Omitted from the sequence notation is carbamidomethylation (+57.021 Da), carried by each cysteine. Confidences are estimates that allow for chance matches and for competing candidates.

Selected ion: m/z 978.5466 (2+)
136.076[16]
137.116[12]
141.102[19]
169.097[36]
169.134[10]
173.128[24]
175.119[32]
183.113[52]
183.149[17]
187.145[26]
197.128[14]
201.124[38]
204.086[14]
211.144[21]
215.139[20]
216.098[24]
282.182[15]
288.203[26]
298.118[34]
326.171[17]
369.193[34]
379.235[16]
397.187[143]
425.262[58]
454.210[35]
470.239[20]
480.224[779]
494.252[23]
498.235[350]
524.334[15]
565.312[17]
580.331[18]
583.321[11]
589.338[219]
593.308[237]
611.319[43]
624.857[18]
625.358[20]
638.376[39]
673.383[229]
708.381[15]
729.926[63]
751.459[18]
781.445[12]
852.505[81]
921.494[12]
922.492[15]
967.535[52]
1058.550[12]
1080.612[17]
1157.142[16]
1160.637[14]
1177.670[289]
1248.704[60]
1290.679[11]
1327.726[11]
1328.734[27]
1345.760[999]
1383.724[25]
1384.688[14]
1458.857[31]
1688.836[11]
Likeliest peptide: (pyro)-QWVTLPAPLDTINVHLR - high, 99%
Molecular formula: C91H142N24O24 | Explained intensity: 93% | Protein: Lysosomal alpha-glucosidase (GAA, P10253) | Measured neutral mass: 1955.079 Da | Order not shown by the fragments: Q1-W2
What each peak is: 1345.760 -> y12, 480.224 -> b4-18, 498.235 -> b4, 1177.670 -> y10, 593.308 -> b5-18, 673.383 -> y12^2, 589.338 -> y10^2, 397.187 -> b3, 852.505 -> y7, 729.926 -> y13^2, 1248.704 -> y11, 425.262 -> y3, 967.535 -> y8, 183.113 -> int. VT-18, 611.319 -> b5, 638.376 -> y5, 201.124 -> int. VT, 169.097 -> int. PA, 298.118 -> b2, 369.193 -> a3, 175.119 -> y1, 1328.734 -> y12-17, 288.203 -> y2, 187.145 -> int. TL-28, 173.128 -> int. VT-28, 211.144 -> int. LP, 625.358 -> y11^2 iso1, 470.239 -> a4, 215.139 -> int. TL, 141.102 -> int. PA-28, 751.459 -> y6, 624.857 -> y11^2, 580.331 -> y10-18^2, 183.149 -> int. LP-28, 1080.612 -> y9, 326.171 -> int. PLD, 379.235 -> int. LPAP, 524.334 -> y4, 282.182 -> int. LPA, 197.128 -> int. TL-18, 1160.637 -> y10-17, 583.321 -> a5

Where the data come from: Sample: Homo sapiens. Spectra were acquired by HCD fragmentation.